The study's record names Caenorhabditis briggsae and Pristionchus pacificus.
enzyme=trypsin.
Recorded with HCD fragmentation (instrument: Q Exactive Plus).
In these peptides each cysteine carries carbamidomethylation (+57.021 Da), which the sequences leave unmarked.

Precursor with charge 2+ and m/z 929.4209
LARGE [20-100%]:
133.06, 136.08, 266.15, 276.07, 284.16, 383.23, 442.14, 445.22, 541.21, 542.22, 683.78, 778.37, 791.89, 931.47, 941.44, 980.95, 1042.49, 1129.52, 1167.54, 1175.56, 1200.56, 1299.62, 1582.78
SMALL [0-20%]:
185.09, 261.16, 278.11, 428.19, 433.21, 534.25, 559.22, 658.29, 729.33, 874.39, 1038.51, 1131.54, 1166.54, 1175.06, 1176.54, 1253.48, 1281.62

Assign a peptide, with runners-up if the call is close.
DCPSVVASTYPFTGDNK
ID confidence: 99%

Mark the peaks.
136.08 = Y immonium, 185.09 = int(PS), 261.16 = y2, 266.15 = int(PSV-H2O), 276.07 = b2, 284.16 = int(PSV), 383.23 = int(PSVV), 433.21 = y4, 442.14 = b4-H2O, 534.25 = y5, 541.21 = b5-H2O, 559.22 = b5, 658.29 = b6, 729.33 = b7, 778.37 = y7, 791.89 = y15++, 941.44 = y8, 1042.49 = y9, 1129.52 = y10, 1200.56 = y11, 1281.62 = y12-H2O, 1299.62 = y12, 1582.78 = y15

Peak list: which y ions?
y2, y4, y5, y7, y8, y9, y10, y11, y12 and y15.

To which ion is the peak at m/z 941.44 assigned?
m/z 941.44 is due to y8, that is, the last 8 residues (YPFTGDNK), charge 1+.

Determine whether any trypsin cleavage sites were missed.
No.